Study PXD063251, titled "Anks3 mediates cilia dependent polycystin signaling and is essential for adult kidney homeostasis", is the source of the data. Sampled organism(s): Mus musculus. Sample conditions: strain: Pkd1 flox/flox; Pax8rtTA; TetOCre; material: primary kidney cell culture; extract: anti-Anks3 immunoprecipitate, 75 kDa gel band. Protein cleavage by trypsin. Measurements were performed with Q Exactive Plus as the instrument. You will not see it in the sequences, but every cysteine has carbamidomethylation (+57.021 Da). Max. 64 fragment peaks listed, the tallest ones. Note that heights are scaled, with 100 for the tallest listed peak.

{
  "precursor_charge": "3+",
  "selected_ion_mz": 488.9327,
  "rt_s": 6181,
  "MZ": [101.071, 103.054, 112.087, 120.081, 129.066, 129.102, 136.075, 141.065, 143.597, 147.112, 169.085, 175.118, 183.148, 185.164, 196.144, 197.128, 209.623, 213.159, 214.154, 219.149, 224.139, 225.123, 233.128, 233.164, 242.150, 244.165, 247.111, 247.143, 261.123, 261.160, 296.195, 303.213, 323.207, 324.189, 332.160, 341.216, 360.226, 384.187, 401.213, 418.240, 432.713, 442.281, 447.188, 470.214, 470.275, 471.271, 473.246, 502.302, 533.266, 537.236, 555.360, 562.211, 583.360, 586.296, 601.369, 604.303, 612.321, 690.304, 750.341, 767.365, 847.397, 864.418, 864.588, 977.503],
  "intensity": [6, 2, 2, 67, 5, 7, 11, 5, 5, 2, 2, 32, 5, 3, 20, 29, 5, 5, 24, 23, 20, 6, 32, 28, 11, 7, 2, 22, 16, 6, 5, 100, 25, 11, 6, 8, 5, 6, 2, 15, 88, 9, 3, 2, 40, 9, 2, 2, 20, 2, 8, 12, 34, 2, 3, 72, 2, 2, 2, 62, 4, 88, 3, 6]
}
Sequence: QLVFLPYADDKR
Probability: 99%
Calculated mass: 1463.7773 Da
Mass error: -0.7 ppm
Share of listed intensity explained: 88%
Bond coverage: 10 of 11
Source protein: X-ray repair cross-complementing protein 6 (Xrcc6, P23475)
Organism: Mus musculus
Measured neutral mass: 1463.776 Da
Specificity: one end was not made by the enzyme
Fragment annotation:
- 303.213: y2
- 432.713: y7 2+
- 864.418: y7
- 604.303: y5
- 120.081: immonium F
- 767.365: y6
- 470.275: b4-H2O
- 583.360: b5-H2O
- 233.128: int PY-CO
- 175.118: y1
- 233.164: int FL-CO
- 323.207: b3-H2O
- 214.154: a2
- 219.149: int VF-CO
- 247.143: int VF
- 224.139: b2-H2O
- 533.266: y4
- 261.123: int PY
- 418.240: y3
- 562.211: int PYADD
- 242.150: b2
- 324.189: b3-NH3
- 136.075: immonium Y
- 341.216: b3
- 101.071: a1
- 225.123: b2-NH3
- 977.503: y8
- 261.160: int FL
- 384.187: y6 2+
- 332.160: int PYA
- 209.623: y3 2+
- 143.597: y2-NH3 2+
- 360.226: int LVF
- 213.159: int LV
- 847.397: y7-NH3
- 447.188: int PYAD
- 185.164: int LV-CO
- 601.369: b5
- 750.341: y6-NH3
- 690.304: int PYADDK
- 401.213: y3-NH3
- 112.087: immonium R-NH3
- 612.321: y10 2+
- 586.296: y5-H2O